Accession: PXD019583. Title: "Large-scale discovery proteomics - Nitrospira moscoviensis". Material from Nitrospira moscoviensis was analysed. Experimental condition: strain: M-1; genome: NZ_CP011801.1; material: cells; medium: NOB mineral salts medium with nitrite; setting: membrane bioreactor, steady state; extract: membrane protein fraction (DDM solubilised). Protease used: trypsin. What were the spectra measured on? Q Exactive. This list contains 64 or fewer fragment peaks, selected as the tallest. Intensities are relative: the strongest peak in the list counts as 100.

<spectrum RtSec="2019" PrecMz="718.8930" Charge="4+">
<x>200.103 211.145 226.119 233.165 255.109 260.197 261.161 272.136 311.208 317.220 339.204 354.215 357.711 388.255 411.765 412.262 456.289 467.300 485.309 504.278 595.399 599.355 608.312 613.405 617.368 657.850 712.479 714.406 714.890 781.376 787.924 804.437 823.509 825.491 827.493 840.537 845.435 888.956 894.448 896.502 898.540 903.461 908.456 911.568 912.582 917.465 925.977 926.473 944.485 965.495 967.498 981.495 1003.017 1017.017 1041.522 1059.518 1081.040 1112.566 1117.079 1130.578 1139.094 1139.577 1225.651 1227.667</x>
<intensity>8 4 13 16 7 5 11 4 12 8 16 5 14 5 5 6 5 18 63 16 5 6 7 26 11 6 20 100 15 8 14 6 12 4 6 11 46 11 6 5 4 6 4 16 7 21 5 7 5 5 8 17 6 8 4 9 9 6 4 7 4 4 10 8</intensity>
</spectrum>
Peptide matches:
  DRLTIN(+0.98)MVDRVLFDSGQAQVKPAGLK - 0.90
Modified residues: deamidation on N6 | Formula: C125H210N36O39S | Precursor mass error: +5.3 ppm | Explained intensity: 54% | Order not shown by the fragments: D1-R2, L3-I5, N6-V8, L12-F13, D14-S15, L25-K26
Peak labels:
200.103 QA internal
226.119 PAG internal
233.165 LF-CO internal
255.109 b2-NH3
260.197 y2
261.161 LF internal
272.136 b2
317.220 y3
339.204 PAGL internal
354.215 KPAG internal
388.255 y4
412.262 y8-NH3++
456.289 y9++
485.309 y5
599.355 b5
608.312 b10++
613.405 y6
657.850 b11++
712.479 y7
714.890 y14-NH3++
787.924 b13++
823.509 y8-NH3
840.537 y8
888.956 b15++
908.456 b16-H2O++
911.568 y9
917.465 b16++
926.473 b8-H2O
944.485 b8
981.495 b17++
1017.017 b18++
1041.522 b9-H2O
1059.518 b9
1081.040 b19++
1130.578 b20++